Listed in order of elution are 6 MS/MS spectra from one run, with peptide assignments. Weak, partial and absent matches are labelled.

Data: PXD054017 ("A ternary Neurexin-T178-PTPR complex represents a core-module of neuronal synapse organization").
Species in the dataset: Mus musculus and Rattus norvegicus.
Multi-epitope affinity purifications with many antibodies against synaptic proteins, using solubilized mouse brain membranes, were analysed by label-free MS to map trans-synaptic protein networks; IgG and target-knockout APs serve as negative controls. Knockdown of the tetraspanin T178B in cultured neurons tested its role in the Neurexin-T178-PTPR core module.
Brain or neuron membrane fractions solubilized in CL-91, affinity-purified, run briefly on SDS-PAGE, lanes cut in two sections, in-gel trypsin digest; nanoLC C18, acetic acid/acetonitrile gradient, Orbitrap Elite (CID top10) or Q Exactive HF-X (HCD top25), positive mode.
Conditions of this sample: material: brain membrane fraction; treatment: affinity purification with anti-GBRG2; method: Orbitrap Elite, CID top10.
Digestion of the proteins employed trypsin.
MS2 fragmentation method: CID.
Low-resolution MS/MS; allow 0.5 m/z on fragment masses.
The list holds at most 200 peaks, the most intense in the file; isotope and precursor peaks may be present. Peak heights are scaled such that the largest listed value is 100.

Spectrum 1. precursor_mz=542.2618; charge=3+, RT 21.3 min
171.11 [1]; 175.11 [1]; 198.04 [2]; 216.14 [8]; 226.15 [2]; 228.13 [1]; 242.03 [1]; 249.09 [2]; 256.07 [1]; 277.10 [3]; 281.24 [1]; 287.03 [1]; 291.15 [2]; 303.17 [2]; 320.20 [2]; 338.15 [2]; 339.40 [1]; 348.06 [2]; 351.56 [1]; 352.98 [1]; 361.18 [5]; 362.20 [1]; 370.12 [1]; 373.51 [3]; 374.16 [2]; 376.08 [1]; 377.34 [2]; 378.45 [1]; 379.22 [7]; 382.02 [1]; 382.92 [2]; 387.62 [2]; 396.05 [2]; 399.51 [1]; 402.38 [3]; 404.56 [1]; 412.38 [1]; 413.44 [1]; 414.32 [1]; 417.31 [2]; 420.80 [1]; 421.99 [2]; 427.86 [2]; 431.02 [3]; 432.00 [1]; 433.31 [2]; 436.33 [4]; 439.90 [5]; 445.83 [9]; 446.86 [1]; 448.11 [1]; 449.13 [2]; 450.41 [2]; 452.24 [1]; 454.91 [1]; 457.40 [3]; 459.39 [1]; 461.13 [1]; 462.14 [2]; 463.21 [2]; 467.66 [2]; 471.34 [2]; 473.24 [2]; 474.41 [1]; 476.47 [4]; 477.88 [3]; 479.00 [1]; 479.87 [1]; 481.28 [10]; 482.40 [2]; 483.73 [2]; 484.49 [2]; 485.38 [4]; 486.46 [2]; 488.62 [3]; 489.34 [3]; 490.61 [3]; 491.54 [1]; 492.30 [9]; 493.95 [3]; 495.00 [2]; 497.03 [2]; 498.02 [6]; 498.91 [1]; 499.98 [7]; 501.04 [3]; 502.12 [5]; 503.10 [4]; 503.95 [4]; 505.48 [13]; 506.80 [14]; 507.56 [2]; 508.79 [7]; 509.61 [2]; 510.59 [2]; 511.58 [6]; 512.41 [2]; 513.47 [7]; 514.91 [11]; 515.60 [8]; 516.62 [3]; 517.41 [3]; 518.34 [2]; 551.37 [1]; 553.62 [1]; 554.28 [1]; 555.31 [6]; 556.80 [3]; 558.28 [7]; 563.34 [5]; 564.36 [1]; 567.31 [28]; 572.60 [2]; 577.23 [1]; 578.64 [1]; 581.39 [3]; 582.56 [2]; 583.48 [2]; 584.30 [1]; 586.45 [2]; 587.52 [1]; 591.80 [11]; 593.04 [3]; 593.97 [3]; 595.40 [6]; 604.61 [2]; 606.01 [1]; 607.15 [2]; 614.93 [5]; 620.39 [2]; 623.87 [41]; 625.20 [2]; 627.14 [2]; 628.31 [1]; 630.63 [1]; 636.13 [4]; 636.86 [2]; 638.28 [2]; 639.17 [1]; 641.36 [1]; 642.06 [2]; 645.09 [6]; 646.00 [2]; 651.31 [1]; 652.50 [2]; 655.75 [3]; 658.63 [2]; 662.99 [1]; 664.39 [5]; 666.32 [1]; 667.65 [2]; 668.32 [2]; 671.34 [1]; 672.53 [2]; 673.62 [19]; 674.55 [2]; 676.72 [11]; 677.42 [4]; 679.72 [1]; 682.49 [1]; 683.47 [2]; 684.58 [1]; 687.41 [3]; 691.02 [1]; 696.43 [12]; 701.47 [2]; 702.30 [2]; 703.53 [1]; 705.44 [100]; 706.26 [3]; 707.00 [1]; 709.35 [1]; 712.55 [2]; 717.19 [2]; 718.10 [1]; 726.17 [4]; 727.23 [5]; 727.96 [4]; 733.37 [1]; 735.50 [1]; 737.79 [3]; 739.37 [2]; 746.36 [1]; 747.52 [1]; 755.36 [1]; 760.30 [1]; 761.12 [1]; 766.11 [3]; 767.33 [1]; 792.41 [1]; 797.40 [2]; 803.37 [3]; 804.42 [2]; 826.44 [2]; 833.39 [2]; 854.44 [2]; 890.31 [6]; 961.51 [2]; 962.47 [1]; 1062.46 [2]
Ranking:
1. SKYLATASTM[+15.9949]DH[+57.0215]AR | 50%
2. SKYLATASTM[+15.9949]D[+57.0215]HAR | 15%
Localization is not certain.
Precursor neutral mass: 1623.764 Da
Matched peaks (top candidate): 705.44 [y12^2], 623.87 [y11^2], 567.31 [y10^2], 696.43 [y12-H2O^2], 481.28 [y8^2], 492.30 [b4], 445.83 [y7^2], 216.14 [b2], 379.22 [b3], 555.31 [y4], 890.31 [y7], 664.39 [b6], 361.18 [b3-H2O], 563.34 [b5], 803.37 [y6], 564.36 [b5 isotope], 362.20 [b3-H2O isotope]

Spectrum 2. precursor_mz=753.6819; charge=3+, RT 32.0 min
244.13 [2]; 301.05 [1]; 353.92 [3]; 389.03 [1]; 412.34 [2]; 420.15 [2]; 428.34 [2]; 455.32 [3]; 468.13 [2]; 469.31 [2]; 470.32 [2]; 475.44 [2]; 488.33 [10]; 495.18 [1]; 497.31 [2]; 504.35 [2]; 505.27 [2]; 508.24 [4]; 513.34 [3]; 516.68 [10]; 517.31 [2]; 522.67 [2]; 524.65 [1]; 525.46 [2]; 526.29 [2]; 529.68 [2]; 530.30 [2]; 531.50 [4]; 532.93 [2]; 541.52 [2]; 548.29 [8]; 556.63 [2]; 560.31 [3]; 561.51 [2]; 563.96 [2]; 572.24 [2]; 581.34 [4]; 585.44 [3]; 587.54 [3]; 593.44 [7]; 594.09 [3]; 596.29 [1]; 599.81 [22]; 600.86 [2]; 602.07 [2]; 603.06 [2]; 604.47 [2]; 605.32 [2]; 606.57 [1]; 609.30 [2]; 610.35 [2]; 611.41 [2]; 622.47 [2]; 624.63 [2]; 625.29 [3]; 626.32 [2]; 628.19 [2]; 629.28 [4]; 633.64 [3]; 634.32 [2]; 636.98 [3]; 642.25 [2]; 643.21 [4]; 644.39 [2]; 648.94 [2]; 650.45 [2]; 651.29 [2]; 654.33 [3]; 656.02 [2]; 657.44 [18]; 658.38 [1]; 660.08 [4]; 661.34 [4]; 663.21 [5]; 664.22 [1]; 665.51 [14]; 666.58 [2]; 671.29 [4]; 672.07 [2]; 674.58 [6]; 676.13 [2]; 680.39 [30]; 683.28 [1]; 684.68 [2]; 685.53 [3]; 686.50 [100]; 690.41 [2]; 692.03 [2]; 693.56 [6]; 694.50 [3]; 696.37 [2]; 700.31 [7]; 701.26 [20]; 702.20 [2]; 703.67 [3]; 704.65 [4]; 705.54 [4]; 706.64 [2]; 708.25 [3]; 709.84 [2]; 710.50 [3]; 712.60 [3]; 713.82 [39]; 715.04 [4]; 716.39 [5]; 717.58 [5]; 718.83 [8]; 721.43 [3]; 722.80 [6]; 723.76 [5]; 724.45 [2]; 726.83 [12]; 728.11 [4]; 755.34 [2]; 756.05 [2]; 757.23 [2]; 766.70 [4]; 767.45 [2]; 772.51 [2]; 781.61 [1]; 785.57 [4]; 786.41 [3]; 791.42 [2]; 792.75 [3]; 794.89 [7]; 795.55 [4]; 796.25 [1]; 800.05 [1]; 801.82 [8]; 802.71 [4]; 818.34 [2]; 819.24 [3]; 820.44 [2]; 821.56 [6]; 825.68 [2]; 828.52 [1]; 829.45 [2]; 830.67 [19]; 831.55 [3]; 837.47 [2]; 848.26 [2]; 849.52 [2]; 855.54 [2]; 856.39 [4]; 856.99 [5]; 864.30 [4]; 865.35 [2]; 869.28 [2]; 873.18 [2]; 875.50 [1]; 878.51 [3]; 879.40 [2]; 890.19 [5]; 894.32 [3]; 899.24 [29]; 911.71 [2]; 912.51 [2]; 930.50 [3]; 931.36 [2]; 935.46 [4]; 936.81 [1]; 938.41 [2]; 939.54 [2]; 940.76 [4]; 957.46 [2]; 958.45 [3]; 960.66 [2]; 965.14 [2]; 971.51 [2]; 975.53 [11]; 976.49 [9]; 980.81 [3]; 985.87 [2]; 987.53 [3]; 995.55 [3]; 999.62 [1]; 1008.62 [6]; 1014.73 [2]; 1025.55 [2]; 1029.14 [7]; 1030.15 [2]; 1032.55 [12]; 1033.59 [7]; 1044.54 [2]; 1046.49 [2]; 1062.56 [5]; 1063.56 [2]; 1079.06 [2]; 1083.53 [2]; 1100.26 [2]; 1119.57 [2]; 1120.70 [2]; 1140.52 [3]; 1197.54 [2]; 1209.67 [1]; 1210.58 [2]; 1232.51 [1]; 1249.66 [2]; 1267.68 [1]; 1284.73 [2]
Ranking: unassigned
Precursor neutral mass: 2258.024 Da

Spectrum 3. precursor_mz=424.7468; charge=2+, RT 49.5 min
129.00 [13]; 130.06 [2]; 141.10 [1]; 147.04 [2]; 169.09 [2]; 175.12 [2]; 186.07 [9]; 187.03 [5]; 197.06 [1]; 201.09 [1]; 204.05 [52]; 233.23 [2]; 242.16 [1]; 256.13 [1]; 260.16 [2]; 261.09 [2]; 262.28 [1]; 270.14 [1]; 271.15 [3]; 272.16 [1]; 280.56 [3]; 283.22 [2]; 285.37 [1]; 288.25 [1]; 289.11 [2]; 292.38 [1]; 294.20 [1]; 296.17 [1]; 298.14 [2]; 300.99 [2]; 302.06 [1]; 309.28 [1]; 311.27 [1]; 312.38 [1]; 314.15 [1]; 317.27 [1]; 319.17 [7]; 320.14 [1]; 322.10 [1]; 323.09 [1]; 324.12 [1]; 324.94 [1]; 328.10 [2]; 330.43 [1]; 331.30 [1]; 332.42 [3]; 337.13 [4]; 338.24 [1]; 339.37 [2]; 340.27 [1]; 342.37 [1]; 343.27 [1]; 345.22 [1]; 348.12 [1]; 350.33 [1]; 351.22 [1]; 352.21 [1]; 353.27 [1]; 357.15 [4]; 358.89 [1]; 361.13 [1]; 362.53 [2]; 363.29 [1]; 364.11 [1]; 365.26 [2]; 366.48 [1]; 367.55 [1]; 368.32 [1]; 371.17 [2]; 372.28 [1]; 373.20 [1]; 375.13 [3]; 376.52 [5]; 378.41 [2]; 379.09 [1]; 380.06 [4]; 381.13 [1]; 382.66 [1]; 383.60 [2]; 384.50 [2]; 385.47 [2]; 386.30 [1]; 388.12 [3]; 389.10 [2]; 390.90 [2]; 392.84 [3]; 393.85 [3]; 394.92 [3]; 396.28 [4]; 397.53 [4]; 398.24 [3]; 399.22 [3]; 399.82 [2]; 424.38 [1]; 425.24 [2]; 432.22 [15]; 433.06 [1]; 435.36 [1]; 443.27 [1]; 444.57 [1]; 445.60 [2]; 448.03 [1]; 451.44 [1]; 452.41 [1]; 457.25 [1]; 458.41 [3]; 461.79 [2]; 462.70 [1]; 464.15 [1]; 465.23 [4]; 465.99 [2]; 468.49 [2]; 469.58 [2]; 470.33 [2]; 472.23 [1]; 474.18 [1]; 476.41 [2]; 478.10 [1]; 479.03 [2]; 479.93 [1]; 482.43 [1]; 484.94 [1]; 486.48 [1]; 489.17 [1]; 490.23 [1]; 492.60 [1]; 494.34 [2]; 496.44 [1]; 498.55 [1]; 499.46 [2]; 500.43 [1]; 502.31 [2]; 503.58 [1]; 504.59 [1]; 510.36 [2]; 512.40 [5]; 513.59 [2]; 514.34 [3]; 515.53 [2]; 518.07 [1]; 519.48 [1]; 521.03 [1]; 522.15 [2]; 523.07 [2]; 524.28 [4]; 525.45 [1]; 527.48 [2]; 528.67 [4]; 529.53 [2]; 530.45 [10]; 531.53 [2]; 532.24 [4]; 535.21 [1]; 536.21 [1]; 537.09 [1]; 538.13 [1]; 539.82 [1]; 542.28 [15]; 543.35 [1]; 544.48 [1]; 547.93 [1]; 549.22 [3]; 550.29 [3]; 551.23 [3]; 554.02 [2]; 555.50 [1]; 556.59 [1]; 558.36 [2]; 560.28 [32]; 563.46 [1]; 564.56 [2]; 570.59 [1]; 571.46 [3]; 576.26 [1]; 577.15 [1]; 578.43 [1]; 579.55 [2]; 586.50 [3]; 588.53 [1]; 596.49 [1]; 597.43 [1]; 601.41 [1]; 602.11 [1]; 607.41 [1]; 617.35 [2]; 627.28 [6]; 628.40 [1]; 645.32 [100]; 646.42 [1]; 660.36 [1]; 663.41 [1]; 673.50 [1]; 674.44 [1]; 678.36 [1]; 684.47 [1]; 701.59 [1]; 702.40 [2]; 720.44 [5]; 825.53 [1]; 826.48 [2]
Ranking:
1. [+27.9949]-FIKIDGK | 90%
PTMs: formylation on the N-terminus
Elemental formula: C40H65N9O11
Share of listed intensity explained: 47%
Precursor neutral mass: 847.479 Da
Matched peaks: 645.32 [b5], 204.05 [y2], 560.28 [y5], 432.22 [y4], 542.28 [y5-H2O], 129.00 [y1-H2O], 530.45 [b4], 186.07 [y2-H2O], 319.17 [y3], 627.28 [b5-H2O], 271.15 [b2-H2O], 289.11 [b2], 261.09 [a2], 702.40 [b6], 531.53 [b4 isotope], 433.06 [y4 isotope], 646.42 [b5 isotope], 628.40 [b5-H2O isotope], 543.35 [y5-H2O isotope]

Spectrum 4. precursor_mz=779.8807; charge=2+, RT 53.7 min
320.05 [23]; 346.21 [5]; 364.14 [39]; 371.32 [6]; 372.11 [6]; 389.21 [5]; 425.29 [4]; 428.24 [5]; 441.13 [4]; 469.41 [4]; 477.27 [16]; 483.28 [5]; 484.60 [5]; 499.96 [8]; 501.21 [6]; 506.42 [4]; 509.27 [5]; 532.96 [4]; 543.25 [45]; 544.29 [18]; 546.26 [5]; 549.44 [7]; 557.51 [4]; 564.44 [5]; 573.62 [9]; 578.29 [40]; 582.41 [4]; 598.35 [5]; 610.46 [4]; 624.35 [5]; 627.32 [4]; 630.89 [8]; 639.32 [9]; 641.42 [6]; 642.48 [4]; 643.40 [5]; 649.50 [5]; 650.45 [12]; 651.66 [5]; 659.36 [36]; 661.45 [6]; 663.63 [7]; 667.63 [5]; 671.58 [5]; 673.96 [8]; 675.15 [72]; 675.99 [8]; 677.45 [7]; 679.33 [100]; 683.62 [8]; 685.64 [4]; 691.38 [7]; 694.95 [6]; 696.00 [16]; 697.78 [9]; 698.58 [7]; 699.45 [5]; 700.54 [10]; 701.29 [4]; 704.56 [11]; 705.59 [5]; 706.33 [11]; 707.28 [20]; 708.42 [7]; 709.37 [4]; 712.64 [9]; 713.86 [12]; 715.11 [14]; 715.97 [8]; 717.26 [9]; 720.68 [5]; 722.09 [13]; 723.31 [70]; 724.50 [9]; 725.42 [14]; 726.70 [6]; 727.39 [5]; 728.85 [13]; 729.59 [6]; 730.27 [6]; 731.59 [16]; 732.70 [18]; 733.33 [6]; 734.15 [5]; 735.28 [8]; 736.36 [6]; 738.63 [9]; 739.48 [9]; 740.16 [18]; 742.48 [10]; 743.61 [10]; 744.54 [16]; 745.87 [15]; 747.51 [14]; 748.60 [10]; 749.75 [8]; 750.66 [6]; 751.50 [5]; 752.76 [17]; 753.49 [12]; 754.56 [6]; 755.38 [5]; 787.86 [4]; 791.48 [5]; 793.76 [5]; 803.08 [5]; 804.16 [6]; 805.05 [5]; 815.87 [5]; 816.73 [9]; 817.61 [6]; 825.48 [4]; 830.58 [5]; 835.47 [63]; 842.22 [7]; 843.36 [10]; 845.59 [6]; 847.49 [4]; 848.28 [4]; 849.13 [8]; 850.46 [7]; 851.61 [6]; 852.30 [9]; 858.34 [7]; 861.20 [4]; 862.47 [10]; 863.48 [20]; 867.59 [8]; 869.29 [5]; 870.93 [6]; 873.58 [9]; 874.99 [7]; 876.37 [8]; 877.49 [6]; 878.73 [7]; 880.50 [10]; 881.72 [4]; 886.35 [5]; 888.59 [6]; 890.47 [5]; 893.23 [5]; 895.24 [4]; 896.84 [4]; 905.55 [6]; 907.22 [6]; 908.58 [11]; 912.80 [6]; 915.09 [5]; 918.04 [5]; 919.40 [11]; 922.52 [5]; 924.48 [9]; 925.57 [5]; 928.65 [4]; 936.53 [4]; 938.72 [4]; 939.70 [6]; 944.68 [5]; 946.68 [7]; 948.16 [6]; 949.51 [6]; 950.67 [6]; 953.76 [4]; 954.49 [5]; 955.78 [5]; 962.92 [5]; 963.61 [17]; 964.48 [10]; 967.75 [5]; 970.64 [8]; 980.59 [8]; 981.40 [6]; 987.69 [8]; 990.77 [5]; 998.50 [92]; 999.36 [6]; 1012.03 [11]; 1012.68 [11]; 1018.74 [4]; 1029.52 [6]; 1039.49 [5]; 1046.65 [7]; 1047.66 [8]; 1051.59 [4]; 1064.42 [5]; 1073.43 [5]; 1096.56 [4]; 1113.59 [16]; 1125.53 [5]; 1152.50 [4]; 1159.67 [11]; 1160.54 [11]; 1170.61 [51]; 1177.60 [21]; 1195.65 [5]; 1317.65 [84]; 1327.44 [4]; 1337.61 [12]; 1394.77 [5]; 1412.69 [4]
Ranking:
1. QIFGDYK[+27.9949]TTIC[+57.0215]GK | 90%
PTMs: formylation on K7 and carbamidomethylation on C11
Elemental formula: C69H107N17O22S
Share of listed intensity explained: 35%
Precursor neutral mass: 1557.747 Da
Matched peaks: 679.33 [y6], 998.50 [y8], 1317.65 [y11], 835.47 [y7], 1170.61 [y10], 543.25 [b5-H2O], 578.29 [y5], 364.14 [y3], 659.36 [y11^2], 1177.60 [b10-H2O], 707.28 [b6-NH3], 863.48 [b7-NH3], 1113.59 [y9], 477.27 [y4], 1337.61 [b11-H2O], 706.33 [b6-H2O], 880.50 [b7], 862.47 [b7-H2O], 499.96 [y8^2], 708.42 [b6-NH3 isotope], 371.32 [b3-H2O], 999.36 [y8 isotope], 389.21 [b3], 428.24 [b4-H2O], 1195.65 [b10], 346.21 [y3-H2O], 1096.56 [y9-NH3]

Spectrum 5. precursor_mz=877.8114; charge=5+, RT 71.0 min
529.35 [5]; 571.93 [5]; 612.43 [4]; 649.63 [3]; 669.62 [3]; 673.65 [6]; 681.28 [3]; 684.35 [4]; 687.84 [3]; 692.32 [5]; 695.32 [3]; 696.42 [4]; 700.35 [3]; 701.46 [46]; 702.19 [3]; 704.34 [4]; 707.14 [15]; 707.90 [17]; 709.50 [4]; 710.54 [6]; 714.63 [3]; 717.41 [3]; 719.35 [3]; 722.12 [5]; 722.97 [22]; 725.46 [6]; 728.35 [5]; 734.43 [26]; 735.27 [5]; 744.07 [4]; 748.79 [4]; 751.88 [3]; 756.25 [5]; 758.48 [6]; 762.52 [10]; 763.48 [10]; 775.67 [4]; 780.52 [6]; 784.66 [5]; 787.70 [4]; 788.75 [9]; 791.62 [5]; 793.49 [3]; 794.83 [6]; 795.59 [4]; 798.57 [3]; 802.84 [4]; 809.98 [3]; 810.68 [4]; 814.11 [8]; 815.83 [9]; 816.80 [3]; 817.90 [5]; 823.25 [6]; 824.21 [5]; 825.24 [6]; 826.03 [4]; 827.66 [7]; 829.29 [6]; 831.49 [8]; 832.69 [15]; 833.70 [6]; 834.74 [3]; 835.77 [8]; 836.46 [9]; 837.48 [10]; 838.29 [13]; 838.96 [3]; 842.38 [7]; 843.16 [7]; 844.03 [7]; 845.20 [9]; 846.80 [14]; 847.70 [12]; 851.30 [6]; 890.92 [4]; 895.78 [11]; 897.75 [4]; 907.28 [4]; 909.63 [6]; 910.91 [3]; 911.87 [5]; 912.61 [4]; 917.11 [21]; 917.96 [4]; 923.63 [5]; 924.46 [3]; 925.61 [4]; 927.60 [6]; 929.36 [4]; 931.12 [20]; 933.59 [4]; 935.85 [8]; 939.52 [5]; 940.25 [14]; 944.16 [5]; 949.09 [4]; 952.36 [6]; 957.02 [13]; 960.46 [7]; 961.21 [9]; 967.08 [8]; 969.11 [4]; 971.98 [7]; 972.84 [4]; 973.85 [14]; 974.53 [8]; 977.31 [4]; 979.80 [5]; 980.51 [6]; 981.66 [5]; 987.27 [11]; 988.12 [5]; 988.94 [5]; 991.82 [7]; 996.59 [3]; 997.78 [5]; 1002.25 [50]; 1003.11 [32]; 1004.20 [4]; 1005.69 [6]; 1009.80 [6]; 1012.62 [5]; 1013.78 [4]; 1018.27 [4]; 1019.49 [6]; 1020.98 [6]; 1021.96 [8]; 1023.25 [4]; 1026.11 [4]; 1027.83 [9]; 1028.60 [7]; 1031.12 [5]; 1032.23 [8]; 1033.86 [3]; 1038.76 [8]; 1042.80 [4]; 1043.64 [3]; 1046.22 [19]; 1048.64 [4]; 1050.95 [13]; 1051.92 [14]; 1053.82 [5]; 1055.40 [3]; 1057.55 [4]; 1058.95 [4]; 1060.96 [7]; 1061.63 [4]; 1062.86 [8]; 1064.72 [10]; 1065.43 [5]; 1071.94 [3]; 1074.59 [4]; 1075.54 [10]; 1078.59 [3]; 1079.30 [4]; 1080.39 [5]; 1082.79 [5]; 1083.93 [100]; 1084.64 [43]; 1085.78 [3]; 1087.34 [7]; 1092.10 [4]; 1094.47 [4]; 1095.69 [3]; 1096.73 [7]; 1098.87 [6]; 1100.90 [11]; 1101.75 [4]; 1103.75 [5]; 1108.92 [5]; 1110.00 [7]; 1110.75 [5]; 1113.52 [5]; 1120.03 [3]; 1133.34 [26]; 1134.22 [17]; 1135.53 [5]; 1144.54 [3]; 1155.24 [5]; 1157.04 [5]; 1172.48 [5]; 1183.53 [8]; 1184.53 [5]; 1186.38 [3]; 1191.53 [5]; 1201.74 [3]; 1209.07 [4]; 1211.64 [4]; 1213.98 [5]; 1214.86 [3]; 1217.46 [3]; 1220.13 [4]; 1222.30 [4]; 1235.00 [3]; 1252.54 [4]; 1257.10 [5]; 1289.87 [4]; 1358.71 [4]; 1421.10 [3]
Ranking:
1. LQEESDLELAKETFGVNNTVYGIDAM[+15.9949]NPSSRDDFTEFGK with an M+2 precursor | 35%
2. LQEESDLELAKETFGVNNTVYGIDAMNP[+15.9949]SSRDDFTEFGK with an M+2 precursor | 25%
Localization is not certain.
Precursor neutral mass: 4384.021 Da (M+2 peak)
Matched peaks (top candidate): 1083.93 [y19^2], 1002.25 [y18^2], 1133.34 [y20^2], 722.97 [y19^3], 917.11 [y16^2], 895.78 [b16^2], 1183.53 [y21^2 or y10-H2O], 728.35 [y6], 1057.55 [b9]

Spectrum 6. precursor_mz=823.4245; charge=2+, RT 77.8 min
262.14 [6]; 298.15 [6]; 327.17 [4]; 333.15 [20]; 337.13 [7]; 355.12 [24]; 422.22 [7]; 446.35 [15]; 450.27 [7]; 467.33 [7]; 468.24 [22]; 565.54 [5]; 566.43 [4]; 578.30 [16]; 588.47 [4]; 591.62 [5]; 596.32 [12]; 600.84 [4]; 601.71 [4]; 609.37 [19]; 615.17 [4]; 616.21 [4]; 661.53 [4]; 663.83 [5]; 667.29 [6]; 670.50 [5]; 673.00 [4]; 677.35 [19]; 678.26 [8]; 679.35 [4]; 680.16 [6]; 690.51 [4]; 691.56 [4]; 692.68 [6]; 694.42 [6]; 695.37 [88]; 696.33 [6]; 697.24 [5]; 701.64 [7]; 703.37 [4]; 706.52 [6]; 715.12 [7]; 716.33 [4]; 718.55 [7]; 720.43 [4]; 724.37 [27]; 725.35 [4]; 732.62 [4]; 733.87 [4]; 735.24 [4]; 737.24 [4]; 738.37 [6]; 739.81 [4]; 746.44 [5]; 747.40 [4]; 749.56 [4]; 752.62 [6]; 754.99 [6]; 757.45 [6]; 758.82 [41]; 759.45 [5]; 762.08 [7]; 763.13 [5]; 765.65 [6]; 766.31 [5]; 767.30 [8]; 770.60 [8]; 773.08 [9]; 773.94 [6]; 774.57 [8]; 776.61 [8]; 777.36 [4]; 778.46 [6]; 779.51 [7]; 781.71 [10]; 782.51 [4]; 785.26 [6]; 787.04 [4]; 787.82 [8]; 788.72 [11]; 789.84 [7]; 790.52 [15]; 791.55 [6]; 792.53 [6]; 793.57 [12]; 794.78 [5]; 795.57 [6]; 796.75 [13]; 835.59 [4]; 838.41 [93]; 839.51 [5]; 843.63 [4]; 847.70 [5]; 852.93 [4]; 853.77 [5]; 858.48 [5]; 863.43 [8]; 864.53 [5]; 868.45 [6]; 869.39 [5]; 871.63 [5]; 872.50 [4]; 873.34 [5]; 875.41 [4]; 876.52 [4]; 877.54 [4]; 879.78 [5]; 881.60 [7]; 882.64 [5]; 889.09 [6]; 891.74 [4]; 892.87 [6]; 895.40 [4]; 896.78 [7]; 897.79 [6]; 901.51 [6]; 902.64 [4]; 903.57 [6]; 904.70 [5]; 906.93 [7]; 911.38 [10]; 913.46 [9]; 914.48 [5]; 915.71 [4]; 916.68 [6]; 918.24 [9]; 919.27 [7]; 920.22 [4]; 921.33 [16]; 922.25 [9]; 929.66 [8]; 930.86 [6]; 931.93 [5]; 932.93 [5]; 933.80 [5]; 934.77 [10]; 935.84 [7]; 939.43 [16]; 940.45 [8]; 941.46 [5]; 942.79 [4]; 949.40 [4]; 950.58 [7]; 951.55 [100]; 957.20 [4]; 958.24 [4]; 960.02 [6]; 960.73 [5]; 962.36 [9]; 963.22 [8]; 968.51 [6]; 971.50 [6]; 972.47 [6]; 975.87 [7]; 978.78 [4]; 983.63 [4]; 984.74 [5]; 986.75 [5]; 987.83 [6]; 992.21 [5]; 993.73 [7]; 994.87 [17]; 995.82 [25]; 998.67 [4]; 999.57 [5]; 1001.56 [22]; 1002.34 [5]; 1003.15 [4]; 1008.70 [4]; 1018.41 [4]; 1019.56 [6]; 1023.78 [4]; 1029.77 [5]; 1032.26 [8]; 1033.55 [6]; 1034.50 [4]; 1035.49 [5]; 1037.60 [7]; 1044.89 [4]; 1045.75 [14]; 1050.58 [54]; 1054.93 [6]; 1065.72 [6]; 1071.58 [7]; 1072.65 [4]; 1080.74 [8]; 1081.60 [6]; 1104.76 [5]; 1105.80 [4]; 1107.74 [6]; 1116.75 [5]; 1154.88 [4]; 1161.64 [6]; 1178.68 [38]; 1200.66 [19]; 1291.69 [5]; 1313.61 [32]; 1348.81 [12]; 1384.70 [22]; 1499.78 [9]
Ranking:
1. [+27.9949]-TPAGLQVLNDYLADK | 75%
2. T[+27.9949]PAGLQVLNDYLADK | 10%
Localization is not certain.
Precursor neutral mass: 1644.834 Da
Matched peaks (top candidate): 951.55 [y8], 838.41 [y7], 695.37 [b7], 1050.58 [y9], 758.82 [y14^2], 1178.68 [y10], 1313.61 [b12], 724.37 [y6], 355.12 [b4], 468.24 [b5], 1384.70 [b13], 333.15 [y3], 1200.66 [b11], 677.35 [b7-H2O], 609.37 [y5], 578.30 [b6-H2O], 790.52 [b8-H2O], 446.35 [y4], 1348.81 [y12], 596.32 [b6], 1499.78 [b14], 678.26 [b7-H2O isotope], 1037.60 [b10], 337.13 [b4-H2O], 450.27 [b5-H2O], 1033.55 [y9-NH3], 1161.64 [y10-NH3], 1019.56 [b10-H2O], 791.55 [b8-H2O isotope], 262.14 [y2], 696.33 [b7 isotope], 298.15 [b3], 839.51 [y7 isotope], 1291.69 [y11], 1034.50 [y9-NH3 isotope], 725.35 [y6 isotope], 327.17 [a4]